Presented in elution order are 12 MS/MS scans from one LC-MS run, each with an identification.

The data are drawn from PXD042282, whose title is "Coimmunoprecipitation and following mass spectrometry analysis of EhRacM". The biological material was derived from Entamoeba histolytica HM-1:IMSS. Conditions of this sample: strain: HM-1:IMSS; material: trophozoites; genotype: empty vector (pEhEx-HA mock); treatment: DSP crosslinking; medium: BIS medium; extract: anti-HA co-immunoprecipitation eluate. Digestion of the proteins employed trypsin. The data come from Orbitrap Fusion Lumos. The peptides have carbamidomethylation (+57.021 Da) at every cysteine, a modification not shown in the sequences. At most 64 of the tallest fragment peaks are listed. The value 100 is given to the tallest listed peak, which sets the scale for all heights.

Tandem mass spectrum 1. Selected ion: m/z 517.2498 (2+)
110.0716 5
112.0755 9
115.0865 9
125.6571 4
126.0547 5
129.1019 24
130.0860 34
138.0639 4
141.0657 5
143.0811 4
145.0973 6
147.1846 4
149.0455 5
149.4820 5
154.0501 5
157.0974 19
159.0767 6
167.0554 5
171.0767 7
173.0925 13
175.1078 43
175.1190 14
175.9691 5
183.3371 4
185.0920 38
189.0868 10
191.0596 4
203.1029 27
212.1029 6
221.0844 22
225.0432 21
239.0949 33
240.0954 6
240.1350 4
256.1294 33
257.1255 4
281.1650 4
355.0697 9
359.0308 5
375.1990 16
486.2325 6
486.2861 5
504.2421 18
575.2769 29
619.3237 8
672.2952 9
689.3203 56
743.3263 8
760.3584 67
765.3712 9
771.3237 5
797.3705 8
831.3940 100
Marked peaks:
mz,ion
831.3940,y8
760.3584,y7
689.3203,y6
175.1078,a2
185.0920,b2-H2O
256.1294,b3-H2O
575.2769,y5
203.1029,b2
504.2421,y4
375.1990,y3
175.1190,y1
173.0925,int TA
115.0865,int AA-CO
672.2952,y6-NH3
743.3263,y7-NH3
145.0973,int TA-CO
486.2325,y4-H2O
257.1255,int AAN
143.0811,int AA
Peptide: TTAANAEAER
Confidence: 0.99
Monoisotopic mass: 1032.4836 Da | Explained intensity: 61% | Backbone bonds with an ion: 7 of 9 | Protein: Myosin heavy chain (EHI_110180, C4LU72) | Protein positions: 1708-1717 | Residues whose order the peaks leave open: A8-E9

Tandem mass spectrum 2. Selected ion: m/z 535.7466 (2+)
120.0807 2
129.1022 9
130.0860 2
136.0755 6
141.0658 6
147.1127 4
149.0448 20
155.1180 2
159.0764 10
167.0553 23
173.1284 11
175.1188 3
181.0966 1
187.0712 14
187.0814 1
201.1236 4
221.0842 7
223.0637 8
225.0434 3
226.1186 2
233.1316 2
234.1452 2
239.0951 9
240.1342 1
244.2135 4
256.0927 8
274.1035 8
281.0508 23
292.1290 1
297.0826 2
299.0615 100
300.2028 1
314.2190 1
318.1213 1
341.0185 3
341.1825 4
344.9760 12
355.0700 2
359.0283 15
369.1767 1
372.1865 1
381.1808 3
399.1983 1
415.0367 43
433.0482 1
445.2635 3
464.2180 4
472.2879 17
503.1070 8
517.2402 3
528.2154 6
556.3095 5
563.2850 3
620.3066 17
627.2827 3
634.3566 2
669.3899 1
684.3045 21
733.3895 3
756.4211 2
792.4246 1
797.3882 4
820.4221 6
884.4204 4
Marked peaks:
mz,ion
684.3045,y6
620.3066,y6-CH4SO
187.0712,b2
159.0764,a2
129.1022,y1-H2O
274.1035,b3
256.0927,b3-H2O
528.2154,y4
820.4221,y8-CH4SO
884.4204,y8
464.2180,y4-CH4SO
797.3882,y7
147.1127,y1
733.3895,y7-CH4SO
381.1808,y3
563.2850,y5-CH4SO
627.2827,y5
130.0860,y1-NH3
234.1452,y2
369.1767,b4-H2O
399.1983,y7 2+
Peptide: GESLGVM(+15.99)M(+15.99)SK
Confidence: 0.99
Monoisotopic mass: 1069.4784 Da | Explained intensity: 27% | Backbone bonds with an ion: 8 of 9 | Protein: Leucine-rich repeat containing protein (EHI_164460, B1N3D5) | Protein positions: 283-292 | Residues whose order the peaks leave open: G1-E2

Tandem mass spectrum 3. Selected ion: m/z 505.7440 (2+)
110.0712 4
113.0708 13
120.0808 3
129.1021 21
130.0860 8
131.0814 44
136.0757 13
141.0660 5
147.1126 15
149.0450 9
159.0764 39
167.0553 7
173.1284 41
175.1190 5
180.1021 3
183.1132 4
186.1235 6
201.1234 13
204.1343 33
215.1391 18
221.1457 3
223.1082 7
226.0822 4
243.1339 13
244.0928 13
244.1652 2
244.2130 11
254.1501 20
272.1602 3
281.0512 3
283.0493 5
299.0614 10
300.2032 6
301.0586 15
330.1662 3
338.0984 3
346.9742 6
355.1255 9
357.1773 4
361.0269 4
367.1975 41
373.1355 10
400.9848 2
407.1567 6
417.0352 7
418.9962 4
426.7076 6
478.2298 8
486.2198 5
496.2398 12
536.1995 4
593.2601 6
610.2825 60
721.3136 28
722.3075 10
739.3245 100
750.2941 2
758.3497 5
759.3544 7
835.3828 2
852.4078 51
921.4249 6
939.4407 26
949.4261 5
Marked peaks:
mz,ion
739.3245,y6
610.2825,y5
852.4078,y7
131.0814,a2
173.1284,int SL-CO
367.1975,y3
159.0764,b2
204.1343,y2
721.3136,y6-H2O
939.4407,y8
129.1021,y1-H2O
254.1501,b3-H2O
215.1391,int LE-CO
147.1126,y1
201.1234,int SL
243.1339,int LE
136.0757,imm Y
244.0928,int EN
496.2398,y4
373.1355,int ENE
355.1255,int ENE-H2O
130.0860,y1-NH3
478.2298,y4-H2O
407.1567,int NEY
426.7076,y7 2+
186.1235,y2-H2O
921.4249,y8-H2O
593.2601,y5-NH3
141.0660,b2-H2O
486.2198,int LENE
183.1132,int SL-H2O
357.1773,int LEN
226.0822,int EN-H2O
536.1995,int ENEY
330.1662,int SLE
272.1602,b3
244.1652,a3
835.3828,y7-NH3
Peptide: ASLENEYGK
Confidence: 0.99
Monoisotopic mass: 1009.4716 Da | Explained intensity: 81% | Backbone bonds with an ion: 8 of 8 | Protein: F-BAR domain-containing protein (EHI_105210, C4M126) | Protein positions: 36-44 | Residues whose order the peaks leave open: none

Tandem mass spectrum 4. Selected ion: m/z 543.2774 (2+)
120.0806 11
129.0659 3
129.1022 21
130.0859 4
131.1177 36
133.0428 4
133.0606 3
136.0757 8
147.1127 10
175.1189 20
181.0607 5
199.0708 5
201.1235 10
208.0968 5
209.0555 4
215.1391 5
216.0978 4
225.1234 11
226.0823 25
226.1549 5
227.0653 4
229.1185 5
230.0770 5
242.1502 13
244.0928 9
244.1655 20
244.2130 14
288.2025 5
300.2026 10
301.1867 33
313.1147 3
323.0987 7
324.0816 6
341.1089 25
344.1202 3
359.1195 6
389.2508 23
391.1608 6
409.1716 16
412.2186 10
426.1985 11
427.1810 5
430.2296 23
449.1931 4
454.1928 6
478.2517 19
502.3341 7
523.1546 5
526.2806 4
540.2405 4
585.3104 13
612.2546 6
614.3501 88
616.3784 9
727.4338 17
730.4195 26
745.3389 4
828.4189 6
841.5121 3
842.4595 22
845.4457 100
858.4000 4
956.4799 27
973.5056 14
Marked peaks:
mz,ion
614.3501,y6
301.1867,y3
226.0823,b2-H2O
341.1089,b3-H2O
430.2296,y4
842.4595,y8
129.1022,y1-H2O
244.1655,y2
727.4338,y7
147.1127,y1
412.2186,y4-H2O
244.0928,b2
359.1195,b3
454.1928,b4-H2O
226.1549,y2-H2O
130.0859,y1-NH3
216.0978,a2
227.0653,b2-NH3
Peptide: ENDIAIEGPK
Confidence: 0.99
Monoisotopic mass: 1084.5401 Da | Explained intensity: 39% | Backbone bonds with an ion: 7 of 9 | Residues whose order the peaks leave open: E1-N2, A5-I6
Apparently also in the isolation window: LQDNNITIR/2 at m/z 543.80, with y1 175.1189, b2 242.1502, y2 288.2025, y3 389.2508, y4 502.3341, y5 616.3784, y6 730.4195, y7 845.4457, y8 973.5056

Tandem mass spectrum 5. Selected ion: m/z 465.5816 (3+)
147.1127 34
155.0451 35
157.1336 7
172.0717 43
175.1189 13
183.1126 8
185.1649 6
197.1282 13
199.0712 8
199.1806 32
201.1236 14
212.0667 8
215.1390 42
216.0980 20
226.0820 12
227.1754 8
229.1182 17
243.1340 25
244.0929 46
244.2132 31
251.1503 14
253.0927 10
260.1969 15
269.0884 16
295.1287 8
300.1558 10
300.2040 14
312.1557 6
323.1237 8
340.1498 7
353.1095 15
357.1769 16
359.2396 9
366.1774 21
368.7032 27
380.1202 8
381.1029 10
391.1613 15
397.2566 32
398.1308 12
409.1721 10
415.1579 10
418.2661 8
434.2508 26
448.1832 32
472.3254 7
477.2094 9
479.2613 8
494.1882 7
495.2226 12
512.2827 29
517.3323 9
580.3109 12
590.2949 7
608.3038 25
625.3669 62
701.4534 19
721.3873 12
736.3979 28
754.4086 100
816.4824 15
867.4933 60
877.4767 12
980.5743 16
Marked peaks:
mz,ion
754.4086,y6
625.3669,y5
867.4933,y7
244.0929,int NE
172.0717,b2
215.1390,int EI-CO
155.0451,b2-NH3
147.1127,y1
199.1806,int II-CO
397.2566,y3
512.2827,y4
736.3979,y6-H2O
368.7032,y6-H2O 2+
434.2508,y7 2+
243.1340,int EI
366.1774,int LDH
216.0980,int NE-CO
229.1182,int LD
357.1769,int NEI
269.0884,b3-NH3
980.5743,y8
260.1969,y2
251.1503,int HL
201.1236,int LD-CO
226.0820,int NE-H2O
398.1308,b4-NH3
495.2226,int ELDH
253.0927,int DH
415.1579,b4
479.2613,int LDHL
227.1754,int II
Peptide: GNNEIIELDHLK
Confidence: 0.99
Monoisotopic mass: 1393.7201 Da | Explained intensity: 69% | Backbone bonds with an ion: 9 of 11 | Protein: C2 NT-type domain-containing protein (EHI_169670, C4M8U8) | Protein positions: 609-620 | Residues whose order the peaks leave open: G1-N2, N3-E4

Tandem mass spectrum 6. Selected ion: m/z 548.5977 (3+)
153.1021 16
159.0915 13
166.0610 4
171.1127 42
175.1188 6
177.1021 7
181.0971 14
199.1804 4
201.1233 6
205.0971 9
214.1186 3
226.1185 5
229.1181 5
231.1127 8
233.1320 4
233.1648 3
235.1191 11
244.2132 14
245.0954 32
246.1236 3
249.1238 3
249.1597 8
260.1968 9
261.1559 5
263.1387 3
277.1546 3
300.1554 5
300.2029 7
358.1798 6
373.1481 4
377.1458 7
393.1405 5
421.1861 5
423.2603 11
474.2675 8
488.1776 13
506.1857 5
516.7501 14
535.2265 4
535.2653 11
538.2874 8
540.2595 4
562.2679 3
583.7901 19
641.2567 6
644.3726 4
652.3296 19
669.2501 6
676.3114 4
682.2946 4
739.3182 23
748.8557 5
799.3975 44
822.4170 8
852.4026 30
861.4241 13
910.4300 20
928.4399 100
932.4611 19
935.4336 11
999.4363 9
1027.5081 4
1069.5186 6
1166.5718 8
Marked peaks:
mz,ion
932.4611,y9
583.7901,y11 2+
861.4241,y8
159.0915,imm W
535.2653,y10 2+
205.0971,b2
1166.5718,y11
474.2675,y4
177.1021,a2
1069.5186,y10
175.1188,y1
748.8557,y14 2+
644.3726,y6
Peptide: FGSWPHAGCGIGLER
Confidence: 0.99
Monoisotopic mass: 1642.7674 Da | Explained intensity: 18% | Backbone bonds with an ion: 9 of 14 | Protein: aspartate--tRNA ligase (EHI_175050, C4LZN0) | Protein positions: 504-518 | Residues whose order the peaks leave open: S3-W4, G8-C9, G10-I11, G12-E14

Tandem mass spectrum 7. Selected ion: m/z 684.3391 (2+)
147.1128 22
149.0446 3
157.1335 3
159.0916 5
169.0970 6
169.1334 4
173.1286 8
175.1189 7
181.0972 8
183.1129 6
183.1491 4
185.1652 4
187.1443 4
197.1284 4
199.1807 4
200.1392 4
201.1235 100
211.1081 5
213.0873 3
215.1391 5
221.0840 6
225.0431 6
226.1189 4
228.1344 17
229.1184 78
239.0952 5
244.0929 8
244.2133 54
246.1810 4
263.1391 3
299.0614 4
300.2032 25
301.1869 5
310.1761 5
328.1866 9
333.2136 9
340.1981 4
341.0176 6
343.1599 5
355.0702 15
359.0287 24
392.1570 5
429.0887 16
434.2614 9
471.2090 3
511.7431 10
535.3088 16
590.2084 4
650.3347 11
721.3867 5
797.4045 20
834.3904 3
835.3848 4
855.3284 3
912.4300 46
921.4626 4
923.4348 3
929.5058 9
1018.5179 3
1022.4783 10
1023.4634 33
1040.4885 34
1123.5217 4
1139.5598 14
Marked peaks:
mz,ion
201.1235,a2
229.1184,b2
912.4300,y8
1040.4885,y9
1023.4634,y9-NH3
147.1128,y1
797.4045,y7
228.1344,int VQ
535.3088,y5
1139.5598,y10
650.3347,y6
511.7431,y9-H2O 2+
1022.4783,y9-H2O
333.2136,y3
434.2614,y4
328.1866,b3
244.0929,int QD
310.1761,b3-H2O
211.1081,b2-H2O
343.1599,int VQD
246.1810,y2
200.1392,int VQ-CO
Peptide: DLVQDFDTTSVK
Confidence: 0.99
Monoisotopic mass: 1366.6616 Da | Explained intensity: 61% | Backbone bonds with an ion: 10 of 11 | Protein: Ras family GTPase (EHI_091090, C4M7P6) | Protein positions: 123-134 | Residues whose order the peaks leave open: D1-L2

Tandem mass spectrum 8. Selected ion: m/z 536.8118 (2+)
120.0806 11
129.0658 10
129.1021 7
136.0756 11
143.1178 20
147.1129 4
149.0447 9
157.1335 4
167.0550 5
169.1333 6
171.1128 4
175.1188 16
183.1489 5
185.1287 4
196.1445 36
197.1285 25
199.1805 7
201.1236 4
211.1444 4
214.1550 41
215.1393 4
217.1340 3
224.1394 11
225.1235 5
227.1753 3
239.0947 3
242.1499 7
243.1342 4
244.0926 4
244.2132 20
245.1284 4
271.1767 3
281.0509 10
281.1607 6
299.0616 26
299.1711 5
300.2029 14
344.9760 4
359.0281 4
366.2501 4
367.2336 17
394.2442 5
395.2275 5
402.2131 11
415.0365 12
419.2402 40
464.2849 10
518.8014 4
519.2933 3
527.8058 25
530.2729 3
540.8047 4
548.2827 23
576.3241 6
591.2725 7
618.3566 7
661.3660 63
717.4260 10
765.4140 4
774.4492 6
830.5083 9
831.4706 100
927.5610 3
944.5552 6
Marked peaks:
mz,ion
831.4706,y7
661.3660,y5
214.1550,a2
419.2402,y3
527.8058,precursor-H2O 2+
548.2827,y4
143.1178,int IG-CO
175.1188,y1
402.2131,y3-NH3
120.0806,imm F
224.1394,b2-H2O
242.1499,b2
199.1805,int II-CO
774.4492,y6
944.5552,y8
281.1607,b3-H2O
299.1711,b3
395.2275,b4-NH3
225.1235,b2-NH3
394.2442,b4-H2O
243.1342,int IE
171.1128,int IG
215.1393,int IE-CO
245.1284,int PF
530.2729,y4-H2O
217.1340,int PF-CO
227.1753,int II
271.1767,a3
Peptide: QIGIIEPFR
Confidence: 0.99
Monoisotopic mass: 1071.6077 Da | Explained intensity: 59% | Backbone bonds with an ion: 7 of 8 | Protein: CCT-beta (EHI_103270, C4LVH2) | Protein positions: 492-500 | Residues whose order the peaks leave open: P7-F8

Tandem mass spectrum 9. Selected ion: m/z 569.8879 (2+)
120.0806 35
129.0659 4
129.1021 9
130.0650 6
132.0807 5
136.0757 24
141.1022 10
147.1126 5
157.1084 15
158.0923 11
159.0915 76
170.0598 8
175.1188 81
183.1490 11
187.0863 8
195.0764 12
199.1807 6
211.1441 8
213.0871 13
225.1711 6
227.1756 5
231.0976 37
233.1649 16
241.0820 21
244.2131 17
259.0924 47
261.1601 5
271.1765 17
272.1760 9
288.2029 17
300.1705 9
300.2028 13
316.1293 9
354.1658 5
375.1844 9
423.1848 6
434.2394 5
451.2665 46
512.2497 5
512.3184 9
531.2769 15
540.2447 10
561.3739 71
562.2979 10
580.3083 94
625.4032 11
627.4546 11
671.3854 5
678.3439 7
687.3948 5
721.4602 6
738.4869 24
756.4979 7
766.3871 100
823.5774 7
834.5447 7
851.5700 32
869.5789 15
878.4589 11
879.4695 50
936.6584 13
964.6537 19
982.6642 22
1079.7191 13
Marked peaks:
mz,ion
175.1188,y1
561.3739,precursor-NH3 2+
851.5700,b7
738.4869,b6
982.6642,y8
964.6537,b8
288.2029,y2
271.1765,y2-NH3
157.1084,y1-H2O
869.5789,y7
936.6584,a8
625.4032,b5
627.4546,y5
158.0923,y1-NH3
512.3184,b4
756.4979,y6
823.5774,a7
834.5447,b7-NH3
721.4602,b6-NH3
Peptide: RLIELLLIR
Confidence: 0.99
Monoisotopic mass: 1137.7598 Da | Explained intensity: 32% | Backbone bonds with an ion: 8 of 8 | Protein: Actin-related protein 2 (EHI_111050, C4M5I6) | Protein positions: 185-193 | Residues whose order the peaks leave open: none
Apparently also in the isolation window: EELWEYLR/2 at m/z 569.28, with b2 259.0924, y3 451.2665, y4 580.3083, y5 766.3871, y6 879.4695

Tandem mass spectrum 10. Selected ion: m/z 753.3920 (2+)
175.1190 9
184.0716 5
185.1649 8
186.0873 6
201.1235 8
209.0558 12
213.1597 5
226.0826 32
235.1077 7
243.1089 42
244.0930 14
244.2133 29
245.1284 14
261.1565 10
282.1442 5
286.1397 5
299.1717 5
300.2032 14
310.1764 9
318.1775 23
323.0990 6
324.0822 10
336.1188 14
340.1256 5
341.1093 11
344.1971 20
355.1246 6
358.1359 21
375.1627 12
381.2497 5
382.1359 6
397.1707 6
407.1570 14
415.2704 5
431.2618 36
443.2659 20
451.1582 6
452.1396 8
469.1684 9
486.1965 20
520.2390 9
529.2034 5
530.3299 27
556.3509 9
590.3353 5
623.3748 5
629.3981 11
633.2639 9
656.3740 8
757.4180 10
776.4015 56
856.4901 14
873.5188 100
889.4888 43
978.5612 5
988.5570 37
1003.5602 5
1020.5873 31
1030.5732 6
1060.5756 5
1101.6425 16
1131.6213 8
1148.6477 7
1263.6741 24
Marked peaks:
mz,ion
873.5188,y8
243.1089,b2
431.2618,y4
226.0826,b2-NH3
1020.5873,y9
530.3299,y5
1263.6741,y11
318.1775,y3
358.1359,b3
344.1971,int PFV
443.2659,int PFVV
486.1965,b4
244.0930,int QD
856.4901,y8-NH3
245.1284,int FP
341.1093,b3-NH3
629.3981,y6
261.1565,y2
633.2639,b5
469.1684,b4-NH3
556.3509,int PFVVL
185.1649,int VL-CO
1131.6213,y10-NH3
1148.6477,y10
340.1256,b3-H2O
1003.5602,y9-NH3
213.1597,int VL
Peptide: NQDQFPFVVLGNK
Confidence: 0.99
Monoisotopic mass: 1504.7674 Da | Explained intensity: 56% | Backbone bonds with an ion: 9 of 12 | Protein: Small GTPase Rab7A (EHI_192810, A0A8U0WPK6) | Protein positions: 113-125 | Residues whose order the peaks leave open: N1-Q2, P6-F7, N12-K13

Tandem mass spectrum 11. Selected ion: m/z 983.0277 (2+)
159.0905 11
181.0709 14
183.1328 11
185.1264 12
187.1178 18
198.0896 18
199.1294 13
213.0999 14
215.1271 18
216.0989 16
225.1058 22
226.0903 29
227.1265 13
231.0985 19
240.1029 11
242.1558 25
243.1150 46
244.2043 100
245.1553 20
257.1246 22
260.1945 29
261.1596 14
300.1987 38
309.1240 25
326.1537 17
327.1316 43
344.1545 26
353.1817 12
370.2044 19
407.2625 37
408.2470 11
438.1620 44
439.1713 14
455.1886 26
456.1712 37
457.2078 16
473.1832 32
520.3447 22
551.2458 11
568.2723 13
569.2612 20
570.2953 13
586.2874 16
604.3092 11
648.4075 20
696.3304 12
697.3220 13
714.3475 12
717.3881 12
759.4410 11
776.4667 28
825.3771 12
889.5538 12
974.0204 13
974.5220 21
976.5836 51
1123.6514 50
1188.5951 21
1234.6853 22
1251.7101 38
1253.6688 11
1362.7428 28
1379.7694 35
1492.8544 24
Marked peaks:
mz,ion
976.5836,y8
1123.6514,y9
327.1316,b3-NH3
1251.7101,y10
456.1712,b4-NH3
407.2625,y3
1379.7694,y11
260.1945,y2
776.4667,y6
1362.7428,y11-NH3
344.1545,b3
455.1886,b4-H2O
1492.8544,y12
520.3447,y4
1234.6853,y10-NH3
257.1246,int QQ
974.5220,precursor-NH3 2+
648.4075,y5
569.2612,b5-NH3
231.0985,int TE
198.0896,int NT-H2O
586.2874,b5
216.0989,int NT
261.1596,int LF
697.3220,b6-NH3
974.0204,precursor-H2O 2+
568.2723,b5-H2O
889.5538,y7
825.3771,b7-NH3
696.3304,b6-H2O
714.3475,b6
759.4410,y6-NH3
Peptide: QNTELQQFSIQQLFIK
Confidence: 0.99
Monoisotopic mass: 1964.0367 Da | Explained intensity: 53% | Backbone bonds with an ion: 12 of 15 | Protein: Uncharacterized protein (EHI_135800, C4M969) | Protein positions: 167-182 | Residues whose order the peaks leave open: Q1-T3, I15-K16

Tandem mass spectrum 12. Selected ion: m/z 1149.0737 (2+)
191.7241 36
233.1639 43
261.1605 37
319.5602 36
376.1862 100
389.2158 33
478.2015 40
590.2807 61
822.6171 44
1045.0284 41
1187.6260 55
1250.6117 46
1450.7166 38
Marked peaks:
mz,ion
376.1862,b3
590.2807,b5
1250.6117,y10
233.1639,a2
1450.7166,y12
261.1605,b2
Peptide: IFDVDLSGSIGFYEYLALM(+15.99)K
Confidence: 0.90
Monoisotopic mass: 2296.1337 Da | Explained intensity: 53% | Backbone bonds with an ion: 5 of 19 | Protein: Grainin 1 (EHI_167300, C4MAF9) | Protein positions: 90-109 | Residues whose order the peaks leave open: I1-F2, V4-D5, L6-G8, S9-I10, G11-K20